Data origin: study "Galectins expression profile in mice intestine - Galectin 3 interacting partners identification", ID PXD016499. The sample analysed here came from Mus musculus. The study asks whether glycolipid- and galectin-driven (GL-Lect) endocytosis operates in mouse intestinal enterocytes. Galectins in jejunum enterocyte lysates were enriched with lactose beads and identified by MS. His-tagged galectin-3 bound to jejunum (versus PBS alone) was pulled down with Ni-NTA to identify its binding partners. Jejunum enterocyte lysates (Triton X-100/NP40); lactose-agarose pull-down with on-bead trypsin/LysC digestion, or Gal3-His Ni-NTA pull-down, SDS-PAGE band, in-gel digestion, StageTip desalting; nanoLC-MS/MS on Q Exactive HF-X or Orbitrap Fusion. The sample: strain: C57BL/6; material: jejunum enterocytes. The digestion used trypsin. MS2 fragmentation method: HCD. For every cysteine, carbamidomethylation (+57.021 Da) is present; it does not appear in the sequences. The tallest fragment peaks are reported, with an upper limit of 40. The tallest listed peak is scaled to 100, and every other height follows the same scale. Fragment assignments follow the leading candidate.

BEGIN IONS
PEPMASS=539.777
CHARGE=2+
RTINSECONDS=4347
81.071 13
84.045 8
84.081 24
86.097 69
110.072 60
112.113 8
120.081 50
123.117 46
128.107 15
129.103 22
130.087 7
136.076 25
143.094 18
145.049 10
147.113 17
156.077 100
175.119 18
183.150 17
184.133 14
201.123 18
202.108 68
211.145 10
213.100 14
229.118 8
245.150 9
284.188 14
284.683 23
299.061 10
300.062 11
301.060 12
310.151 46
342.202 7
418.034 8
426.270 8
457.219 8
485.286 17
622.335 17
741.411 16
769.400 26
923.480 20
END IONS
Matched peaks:
86.10 L/I immonium
110.07 H immonium
120.08 F immonium
136.08 Y immonium
156.08 y1+
213.10 y2+
229.12 y4++
310.15 y3+
457.22 y4+
622.34 b4+
741.41 a5+
769.40 b5+
923.48 b7+
Candidate peptides:
- (+42.01)-RFYLFPGH | 70%
Measured neutral mass: 1077.539 Da